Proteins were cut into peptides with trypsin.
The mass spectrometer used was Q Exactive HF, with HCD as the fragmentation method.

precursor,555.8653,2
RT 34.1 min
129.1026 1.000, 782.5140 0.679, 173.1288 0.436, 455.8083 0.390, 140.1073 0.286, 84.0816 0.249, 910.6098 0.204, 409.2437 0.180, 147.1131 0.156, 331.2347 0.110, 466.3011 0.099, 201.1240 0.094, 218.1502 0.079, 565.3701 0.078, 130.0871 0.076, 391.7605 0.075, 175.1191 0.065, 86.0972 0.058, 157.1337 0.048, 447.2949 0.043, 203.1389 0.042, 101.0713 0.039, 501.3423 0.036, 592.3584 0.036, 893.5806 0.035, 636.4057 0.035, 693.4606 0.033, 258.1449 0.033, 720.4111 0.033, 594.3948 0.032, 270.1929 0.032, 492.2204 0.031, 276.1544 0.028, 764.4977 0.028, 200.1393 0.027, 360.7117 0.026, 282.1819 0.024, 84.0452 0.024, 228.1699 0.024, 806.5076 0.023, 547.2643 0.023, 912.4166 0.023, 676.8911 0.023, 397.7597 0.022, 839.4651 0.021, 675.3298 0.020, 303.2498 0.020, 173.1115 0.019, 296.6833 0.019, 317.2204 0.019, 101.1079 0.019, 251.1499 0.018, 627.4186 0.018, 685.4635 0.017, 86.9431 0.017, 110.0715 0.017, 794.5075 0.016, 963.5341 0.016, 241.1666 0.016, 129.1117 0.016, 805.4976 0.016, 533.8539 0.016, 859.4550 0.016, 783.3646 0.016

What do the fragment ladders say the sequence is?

Precursor m/z 555.8653, charge 2+, neutral mass 1109.716 Da.

y ladder, starting at 19.018 for water plus a proton, read from the C-terminus:
y1 147.1131: +128.0953 = K
y2 218.1502: +71.0371 = A
y3 317.2204: +99.0702 = V
y 501.3423: +184.1219 = perhaps A + L/I (order unknown)
y 685.4635: +184.1212 = perhaps A + L/I (order unknown)
y 782.5140: +97.0505 = P
y 910.6098: +128.0958 = K
The whole peptide (MH+) lies 200.11 above the last y ion, matching perhaps L/I + S, or T + V (order unknown)

The b ions, taken from the N-terminus, build up from a proton (1.007):
b2 201.1240: +200.1167 = perhaps L/I + S, or T + V (order unknown)
b 794.5075: +593.3835 = a gap of unknown composition
b 893.5806: +99.0731 = V
Subtract the last b ion from the whole peptide (MH+, less water): 199.13 = perhaps A + K (order unknown)

Reading, N- to C-terminus: [200.1167]KP[184.1212][184.1219]VAK (unresolved stretches are given as masses).

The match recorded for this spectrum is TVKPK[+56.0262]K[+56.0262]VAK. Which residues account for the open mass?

- TV: calculated 200.116, observed 200.1167
- K[+56.0262]: calculated 184.121, observed 184.1212
- K[+56.0262]: calculated 184.121, observed 184.1219
Calculated mass 1109.717 Da; observed 1109.716 Da.

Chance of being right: 90%
Matched peaks: 129.1026 y1-H2O; 782.5140 y6; 173.1288 a2; 455.8083 y7++; 84.0816 immonium K-NH3; 910.6098 y7; 409.2437 b4-NH3; 147.1131 y1; 466.3011 int PK[+56.0262]K[+56.0262]; 201.1240 b2; 218.1502 y2; 565.3701 int PK[+56.0262]K[+56.0262]V; 130.0871 y1-NH3; 391.7605 y6++; 447.2949 b7++; 501.3423 y4; 893.5806 b7; 636.4057 int PK[+56.0262]K[+56.0262]VA; 594.3948 int KPK[+56.0262]K[+56.0262]; 200.1393 y2-H2O; 282.1819 int PK[+56.0262]; 228.1699 int VK; 397.7597 b6++; 317.2204 y3; 101.1079 immonium K; 685.4635 y5; 794.5075 b6